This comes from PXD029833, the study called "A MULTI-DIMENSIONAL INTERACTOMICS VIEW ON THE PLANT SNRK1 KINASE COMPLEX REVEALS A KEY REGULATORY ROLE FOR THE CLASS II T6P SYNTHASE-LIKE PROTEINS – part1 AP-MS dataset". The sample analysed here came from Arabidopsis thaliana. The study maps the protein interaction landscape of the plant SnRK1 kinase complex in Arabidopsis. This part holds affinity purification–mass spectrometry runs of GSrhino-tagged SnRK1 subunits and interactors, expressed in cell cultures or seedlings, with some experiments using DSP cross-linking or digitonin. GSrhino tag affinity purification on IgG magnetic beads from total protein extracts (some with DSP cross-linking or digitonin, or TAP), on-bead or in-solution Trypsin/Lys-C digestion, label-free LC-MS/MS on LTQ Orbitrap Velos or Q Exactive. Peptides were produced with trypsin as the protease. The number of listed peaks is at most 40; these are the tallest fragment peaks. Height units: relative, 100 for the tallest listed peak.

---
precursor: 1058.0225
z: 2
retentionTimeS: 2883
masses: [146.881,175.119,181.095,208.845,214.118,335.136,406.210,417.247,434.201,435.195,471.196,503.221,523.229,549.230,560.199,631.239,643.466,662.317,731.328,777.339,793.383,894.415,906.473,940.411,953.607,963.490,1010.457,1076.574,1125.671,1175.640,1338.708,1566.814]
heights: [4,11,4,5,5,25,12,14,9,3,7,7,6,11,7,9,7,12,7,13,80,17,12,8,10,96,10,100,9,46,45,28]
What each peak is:
ion	m/z
y1	175.12
y3	417.25
y7	793.38
y8	906.47
y9	963.49
y10	1076.57
y11	1175.64
y12	1338.71
y14	1566.81
b3	335.14
b4	434.20
b5	549.23
b6	662.32
b7	777.34
b8	940.41
a4	406.21
NV internal	214.12
Leading candidate: YGNVDLDYVLGIGGFDLER (99%)
Calculated monoisotopic mass: 2114.0320 Da; Precursor mass error: -0.8 ppm; Bond coverage: 12 of 18; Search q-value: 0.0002; Precursor neutral mass: 2114.030 Da; Residues the ladder does not order: Y1-N3, G13-D16, L17-E18